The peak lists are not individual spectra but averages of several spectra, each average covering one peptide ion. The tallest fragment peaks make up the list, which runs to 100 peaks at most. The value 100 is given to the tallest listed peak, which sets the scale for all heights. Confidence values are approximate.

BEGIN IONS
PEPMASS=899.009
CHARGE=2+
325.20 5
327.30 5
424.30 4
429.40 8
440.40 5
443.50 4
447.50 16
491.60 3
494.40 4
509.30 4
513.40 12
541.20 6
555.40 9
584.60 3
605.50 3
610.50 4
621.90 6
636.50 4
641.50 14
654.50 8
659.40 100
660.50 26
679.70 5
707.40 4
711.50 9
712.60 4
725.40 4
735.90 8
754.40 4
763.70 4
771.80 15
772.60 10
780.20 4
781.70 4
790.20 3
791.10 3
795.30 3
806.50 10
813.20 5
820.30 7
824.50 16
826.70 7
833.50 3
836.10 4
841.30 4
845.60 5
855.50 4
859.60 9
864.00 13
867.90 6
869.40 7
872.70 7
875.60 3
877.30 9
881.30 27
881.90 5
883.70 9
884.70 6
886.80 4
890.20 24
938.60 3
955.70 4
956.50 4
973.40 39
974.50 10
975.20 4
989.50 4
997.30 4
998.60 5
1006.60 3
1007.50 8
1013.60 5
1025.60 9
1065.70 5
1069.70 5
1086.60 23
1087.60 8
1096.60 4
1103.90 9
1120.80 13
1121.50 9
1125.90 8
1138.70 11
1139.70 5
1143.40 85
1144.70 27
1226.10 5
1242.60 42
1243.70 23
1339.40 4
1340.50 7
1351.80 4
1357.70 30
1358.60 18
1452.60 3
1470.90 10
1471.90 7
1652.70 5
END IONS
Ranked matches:
  GVVAIDVGINSIPDATKK, 99%
Modifications: none
Intensity explained: 66%
Cleavages seen: 11 of 17
From protein: C-1-tetrahydrofolate synthase, cytoplasmic (SPBC839.16, Q8WZJ7)
Protein's organism: Schizosaccharomyces pombe
Order taken from the database: G1-V3, P13-D14, A15-K18
Peak labels: 327.30: b4, 429.40: y4-18, 440.40: b5, 447.50: y4, 555.40: b6, 621.90: y12^2, 636.50: b7-18, 641.50: y6-18, 654.50: b7, 659.40: y6, 660.50: y6 isotope, 711.50: b8, 712.60: b8 isotope, 735.90: y14^2, 754.40: y7-18, 771.80: y15^2, 806.50: b9-18, 824.50: b9, 859.60: y8, 890.20: precursor-18^2, 938.60: b10, 973.40: y9, 974.50: y9 isotope, 1007.50: b11-18, 1025.60: b11, 1069.70: y10-17, 1086.60: y10, 1087.60: y10 isotope, 1120.80: b12-18, 1121.50: b12-17, 1138.70: b12, 1139.70: b12 isotope, 1143.40: y11, 1242.60: y12, 1243.70: y12 isotope, 1357.70: y13, 1358.60: y13 isotope, 1470.90: y14, 1471.90: y14 isotope

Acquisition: The specimen is from Schizosaccharomyces pombe. How were the ions fragmented? By CID. Fragment m/z values are accurate only to about 0.5.